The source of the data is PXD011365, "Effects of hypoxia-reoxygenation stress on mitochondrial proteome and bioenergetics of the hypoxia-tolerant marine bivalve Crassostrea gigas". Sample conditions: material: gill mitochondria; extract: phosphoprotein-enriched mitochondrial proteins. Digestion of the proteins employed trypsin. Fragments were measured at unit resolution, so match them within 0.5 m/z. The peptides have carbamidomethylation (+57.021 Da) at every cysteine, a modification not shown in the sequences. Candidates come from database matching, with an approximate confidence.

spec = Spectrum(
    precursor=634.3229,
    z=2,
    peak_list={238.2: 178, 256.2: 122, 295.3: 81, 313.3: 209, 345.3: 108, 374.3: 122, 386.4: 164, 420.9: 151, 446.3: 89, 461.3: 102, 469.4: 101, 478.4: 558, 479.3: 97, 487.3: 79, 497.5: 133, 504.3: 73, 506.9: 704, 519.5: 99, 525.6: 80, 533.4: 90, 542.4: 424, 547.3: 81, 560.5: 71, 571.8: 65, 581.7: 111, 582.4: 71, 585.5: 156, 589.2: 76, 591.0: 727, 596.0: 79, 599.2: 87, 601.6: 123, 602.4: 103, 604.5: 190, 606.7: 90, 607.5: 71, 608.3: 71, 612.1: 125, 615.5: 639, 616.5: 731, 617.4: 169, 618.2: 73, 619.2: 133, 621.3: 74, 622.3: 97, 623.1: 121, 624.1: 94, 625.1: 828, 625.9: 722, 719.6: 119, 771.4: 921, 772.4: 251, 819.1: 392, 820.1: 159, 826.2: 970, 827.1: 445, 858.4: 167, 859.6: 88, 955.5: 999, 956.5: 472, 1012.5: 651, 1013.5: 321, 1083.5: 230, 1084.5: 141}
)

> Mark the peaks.
mz,ion
955.5,y9
771.4,y7
625.1,prec-H2O 2+
591.0,y12 2+
506.9,y10 2+
1012.5,y10
478.4,y9 2+
956.5,y9 isotope
542.4,y11 2+
1013.5,y10 isotope
772.4,y7 isotope
1083.5,y11
313.3,b4
238.2,b3-H2O
858.4,y8
386.4,y7 2+
1084.5,y11 isotope
256.2,b3
345.3,y3
446.3,y4
859.6,y8 isotope
560.5,y5

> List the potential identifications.
- SPAGPSPNNTLGR	99%

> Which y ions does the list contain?
y3, y4, y5, y7, y8, y9, y10, y11 and y12.

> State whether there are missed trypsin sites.
No.